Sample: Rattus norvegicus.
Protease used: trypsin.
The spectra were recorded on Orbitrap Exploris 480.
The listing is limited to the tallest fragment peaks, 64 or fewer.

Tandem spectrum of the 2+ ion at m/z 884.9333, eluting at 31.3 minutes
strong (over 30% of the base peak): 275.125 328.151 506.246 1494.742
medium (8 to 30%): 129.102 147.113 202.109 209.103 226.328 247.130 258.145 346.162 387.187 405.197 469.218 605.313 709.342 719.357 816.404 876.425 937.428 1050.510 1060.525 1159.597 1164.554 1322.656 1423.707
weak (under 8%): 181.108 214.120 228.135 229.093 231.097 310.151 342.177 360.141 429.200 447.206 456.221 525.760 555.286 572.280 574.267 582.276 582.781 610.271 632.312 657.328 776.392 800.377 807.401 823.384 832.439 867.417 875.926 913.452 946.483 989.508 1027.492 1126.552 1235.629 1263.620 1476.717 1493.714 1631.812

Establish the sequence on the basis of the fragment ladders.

The precursor, m/z 884.9333 with charge state 2+, has neutral mass 1767.852 Da.

y ladder, read from the C-terminal end, beginning with water plus a proton (19.018):
y1 147.113: +128.095 = K
y3 405.197: +258.084 = maybe E + E
y4 506.246: +101.049 = T
y5 605.313: +99.067 = V
y6 719.357: +114.044 = N
y7 832.439: +113.082 = L/I
y8 946.483: +114.044 = N
y9 1060.525: +114.042 = N
y10 1159.597: +99.072 = V
y11 1322.656: +163.059 = Y
y12 1423.707: +101.051 = T
y13 1494.742: +71.035 = A
y14 1631.812: +137.070 = H
Interval from the last y ion to the full peptide (MH+): 137.05 = H

b series (read from the N-terminus; start 1.007, a proton):
b2 275.125: +274.118 = maybe H + H
b3 346.162: +71.037 = A
b4 447.206: +101.044 = T
b5 610.271: +163.065 = Y
b6 709.342: +99.071 = V
b7 823.384: +114.042 = N
b8 937.428: +114.044 = N
b9 1050.510: +113.082 = L/I
b10 1164.554: +114.044 = N
b11 1263.620: +99.066 = V
b13 1493.714: +230.094 = a gap consistent with E + T, or M + V
Step from the last b ion to MH+ less water: 257.13 = a gap consistent with A + W, or E + K, or R + T

Across the two ladders, b 1493.714 to the complement of y 405.197: 129.04 = E
Across the two ladders, b 1493.714 to the complement of y 147.113: 129.04 = E

Peptide: HHATYVNNLNVTEEK | calculated mass: 1767.854 Da. Caveat: nothing in these steps tells L from I.

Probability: 0.99
Annotation: 129.102 is y(1)-H2O | 147.113 is y(1) | 181.108 is internal HA-CO | 209.103 is internal HA | 214.120 is internal VN | 228.135 is internal NL | 229.093 is internal NN | 231.097 is internal TE | 247.130 is a(2) | 258.145 is y(2)-H2O | 275.125 is b(2) | 310.151 is internal HAT | 328.151 is b(3)-H2O | 342.177 is internal NNL | 346.162 is b(3) | 360.141 is internal TEE | 387.187 is y(3)-H2O | 405.197 is y(3) | 429.200 is b(4)-H2O | 447.206 is b(4) | 456.221 is internal NNLN | 469.218 is b(8)^2 | 506.246 is y(4) | 525.760 is b(9)^2 | 574.267 is b(10)-NH3^2 | 582.276 is a(5) | 582.781 is b(10)^2 | 605.313 is y(5) | 610.271 is b(5) | 632.312 is b(11)^2 | 709.342 is b(6) | 719.357 is y(6) | 807.401 is y(14)-H2O^2 | 816.404 is y(14)^2 | 823.384 is b(7) | 832.439 is y(7) | 875.926 is precursor-H2O^2 | 876.425 is precursor-NH3^2 | 937.428 is b(8) | 946.483 is y(8) | 1050.510 is b(9) | 1060.525 is y(9) | 1159.597 is y(10) | 1164.554 is b(10) | 1235.629 is a(11) | 1263.620 is b(11) | 1322.656 is y(11) | 1423.707 is y(12) | 1493.714 is b(13) | 1494.742 is y(13) | 1631.812 is y(14)